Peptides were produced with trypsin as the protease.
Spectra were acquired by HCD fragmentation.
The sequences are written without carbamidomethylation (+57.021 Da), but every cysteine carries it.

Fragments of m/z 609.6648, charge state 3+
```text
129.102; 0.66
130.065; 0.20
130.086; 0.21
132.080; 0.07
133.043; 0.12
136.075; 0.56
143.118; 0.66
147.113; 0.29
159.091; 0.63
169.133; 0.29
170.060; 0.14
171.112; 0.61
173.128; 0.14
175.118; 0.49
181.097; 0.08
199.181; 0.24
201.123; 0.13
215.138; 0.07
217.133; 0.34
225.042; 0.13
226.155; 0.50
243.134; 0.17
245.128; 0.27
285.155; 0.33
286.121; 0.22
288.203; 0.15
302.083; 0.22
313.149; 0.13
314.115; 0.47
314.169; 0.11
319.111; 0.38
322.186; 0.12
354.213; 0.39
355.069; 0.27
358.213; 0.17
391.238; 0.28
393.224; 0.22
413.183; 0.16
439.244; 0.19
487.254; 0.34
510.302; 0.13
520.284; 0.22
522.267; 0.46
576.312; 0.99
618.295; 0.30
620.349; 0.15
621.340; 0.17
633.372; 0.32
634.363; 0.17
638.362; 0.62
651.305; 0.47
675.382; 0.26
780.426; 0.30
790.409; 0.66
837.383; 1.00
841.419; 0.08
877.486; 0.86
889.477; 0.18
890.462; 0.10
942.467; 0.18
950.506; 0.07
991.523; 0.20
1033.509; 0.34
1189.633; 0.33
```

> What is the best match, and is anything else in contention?
LGNPKQPTNPFLEMIK
Confidence: firm
Competing matches: nothing close

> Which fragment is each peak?
y1+ 147.113
y3+ 391.238
y4+ 520.284
y5+ 633.372
y6+ 780.426
y7+ 877.486
y7++ 439.244
y8+ 991.523
y10+ 1189.633
b2+ 171.112
b3+ 285.155
b5+ 510.302
b6+ 638.362
b9+ 950.506
y1-H2O+ 129.102
y1-NH3+ 130.086
y8-H2O++ 487.254
b6-H2O+ 620.349
b6-NH3+ 621.340
a2+ 143.118
PTN internal 313.149
PKQ internal 354.213
PFL internal 358.213
PFLEM internal 618.295
Likely interfering peptide: AVYSTNCPVWEEAFR, charge 3, m/z 610.28; its peaks: y1+ 175.118, y2+ 322.186, y3+ 393.224, y4+ 522.267, y5+ 651.305, y6+ 837.383, y8+ 1033.509